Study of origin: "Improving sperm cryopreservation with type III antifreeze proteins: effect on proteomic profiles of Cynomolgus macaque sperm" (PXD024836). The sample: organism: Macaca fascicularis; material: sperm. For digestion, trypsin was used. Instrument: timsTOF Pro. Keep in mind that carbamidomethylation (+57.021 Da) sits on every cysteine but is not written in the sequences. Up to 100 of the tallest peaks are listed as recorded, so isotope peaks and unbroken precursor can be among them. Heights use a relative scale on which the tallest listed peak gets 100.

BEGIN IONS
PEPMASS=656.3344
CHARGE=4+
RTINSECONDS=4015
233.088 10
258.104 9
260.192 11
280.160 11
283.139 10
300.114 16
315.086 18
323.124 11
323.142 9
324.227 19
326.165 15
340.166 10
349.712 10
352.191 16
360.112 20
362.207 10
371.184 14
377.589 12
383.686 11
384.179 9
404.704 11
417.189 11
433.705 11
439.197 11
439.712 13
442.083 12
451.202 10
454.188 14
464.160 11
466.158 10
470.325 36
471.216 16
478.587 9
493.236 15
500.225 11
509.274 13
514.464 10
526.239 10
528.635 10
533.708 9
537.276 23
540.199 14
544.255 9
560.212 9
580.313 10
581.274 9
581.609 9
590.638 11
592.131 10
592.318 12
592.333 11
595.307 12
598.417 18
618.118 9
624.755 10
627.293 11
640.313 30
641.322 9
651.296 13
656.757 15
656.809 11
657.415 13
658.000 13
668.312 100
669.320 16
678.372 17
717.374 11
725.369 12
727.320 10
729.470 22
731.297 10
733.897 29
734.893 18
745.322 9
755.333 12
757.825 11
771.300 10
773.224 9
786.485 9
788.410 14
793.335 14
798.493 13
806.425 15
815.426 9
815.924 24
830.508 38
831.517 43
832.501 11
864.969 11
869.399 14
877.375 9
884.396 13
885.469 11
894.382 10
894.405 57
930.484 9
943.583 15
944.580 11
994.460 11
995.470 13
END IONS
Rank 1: TLHQGMPEVYNFDFITMKPILK
Probability correct: 0.90
PTMs: none
Calculated monoisotopic mass: 2621.3386 Da
Bond coverage: 12 of 21
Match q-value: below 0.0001
Order taken from the database: T1-H3, Q4-G5, P7-E8, N11-F14, P19-I20, L21-K22
Marked peaks: b6 668.312 | b8 894.405 | y7 830.508 | y4 470.325 | a6 640.313 | y12^2 733.897 | b5 537.276 | y6 729.470 | internal-PIL 324.227 | y5 598.417 | b6 isotope 669.320 | b3 352.191 | y13-H2O^2 806.425 | internal-PEV 326.165 | y8 943.583 | a5 509.274 | b6-NH3 651.296 | b8-NH3^2 439.197 | b11-NH3^2 627.293 | y8 isotope 944.580 | y14^2 864.969 | b13-H2O^2 757.825 | y2 260.192 | internal-HQG 323.142 | a6 isotope 641.322 | b8-NH3 877.375 | y13^2 815.426